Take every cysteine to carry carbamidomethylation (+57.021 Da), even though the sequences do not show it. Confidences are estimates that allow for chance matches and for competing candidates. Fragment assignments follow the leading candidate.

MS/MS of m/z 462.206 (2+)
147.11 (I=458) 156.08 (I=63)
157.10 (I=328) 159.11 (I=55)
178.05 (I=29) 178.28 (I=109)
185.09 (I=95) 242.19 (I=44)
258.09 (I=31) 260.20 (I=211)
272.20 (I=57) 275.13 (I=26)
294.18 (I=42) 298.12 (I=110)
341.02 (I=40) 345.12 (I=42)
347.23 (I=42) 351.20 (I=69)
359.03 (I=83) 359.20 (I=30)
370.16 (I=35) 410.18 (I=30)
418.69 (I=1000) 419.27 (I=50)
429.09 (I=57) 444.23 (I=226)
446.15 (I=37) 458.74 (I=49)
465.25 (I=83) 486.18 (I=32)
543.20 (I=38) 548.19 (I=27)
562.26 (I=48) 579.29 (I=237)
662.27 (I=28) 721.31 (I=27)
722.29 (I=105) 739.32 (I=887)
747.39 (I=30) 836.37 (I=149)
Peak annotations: 418.69 is y7^2; 739.32 is y6; 147.11 is y1; 157.10 is a2; 579.29 is y5; 836.37 is y7; 722.29 is y6-17; 185.09 is b2; 465.25 is y4; 351.20 is y3; 562.26 is y5-17; 294.18 is y2; 345.12 is b3; 543.20 is internal PCNNG; 446.15 is internal CNNG; 370.16 is y6^2; 486.18 is internal PCNN; 258.09 is internal PC; 410.18 is y7-17^2
Plausible peptides:
- SPCNNGFK (secure)
Calculated monoisotopic mass: 922.3967 Da
Matched intensity: 73%
Neutral mass: 922.397 Da
Order taken from the database: none

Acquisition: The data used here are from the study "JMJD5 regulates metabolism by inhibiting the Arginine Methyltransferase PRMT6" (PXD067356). Organisms in this study: Homo sapiens and Mus musculus. Protein digestion was performed with trypsin. Instrument: Orbitrap Fusion Lumos (fragmentation by HCD).